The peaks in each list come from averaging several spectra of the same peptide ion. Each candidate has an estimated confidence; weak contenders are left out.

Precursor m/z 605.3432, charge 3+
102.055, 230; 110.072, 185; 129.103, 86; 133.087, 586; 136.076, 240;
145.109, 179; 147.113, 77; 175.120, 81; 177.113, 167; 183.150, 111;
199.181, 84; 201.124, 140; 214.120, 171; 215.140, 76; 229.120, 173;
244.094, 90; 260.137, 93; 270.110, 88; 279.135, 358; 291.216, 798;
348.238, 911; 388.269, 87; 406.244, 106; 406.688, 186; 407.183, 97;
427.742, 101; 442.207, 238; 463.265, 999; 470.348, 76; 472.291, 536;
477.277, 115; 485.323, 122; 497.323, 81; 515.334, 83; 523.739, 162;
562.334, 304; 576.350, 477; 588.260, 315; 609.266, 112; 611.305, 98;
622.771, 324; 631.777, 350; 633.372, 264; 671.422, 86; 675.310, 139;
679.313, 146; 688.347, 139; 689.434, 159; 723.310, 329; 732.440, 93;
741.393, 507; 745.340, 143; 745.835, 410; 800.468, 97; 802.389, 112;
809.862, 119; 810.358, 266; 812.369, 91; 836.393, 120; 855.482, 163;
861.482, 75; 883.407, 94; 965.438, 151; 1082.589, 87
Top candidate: [iTRAQ4plex]-DIVPGDIVEVAVGDK[iTRAQ4plex]
Certainty: high, 99%
Modifications: an iTRAQ 4-plex tag on the N-terminus and an iTRAQ 4-plex tag on K15
Calculated monoisotopic mass: 1813.0077 Da
Explained intensity: 33%
Residues the ladder does not order: I2-V3, P4-D6, I7-V8
Marked peaks: {"102.055": "imm E", "145.109": "intact tag", "260.137": "b1", "270.110": "PGD internal", "291.216": "y1", "406.244": "y2", "463.265": "y3", "472.291": "b3", "562.334": "y4", "611.305": "PGDIVE internal", "633.372": "y5", "732.440": "y6", "741.393": "b6", "861.482": "y7", "1082.589": "b9"}

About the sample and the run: Biological source: Plasmodium falciparum. Fragmentation mode: HCD.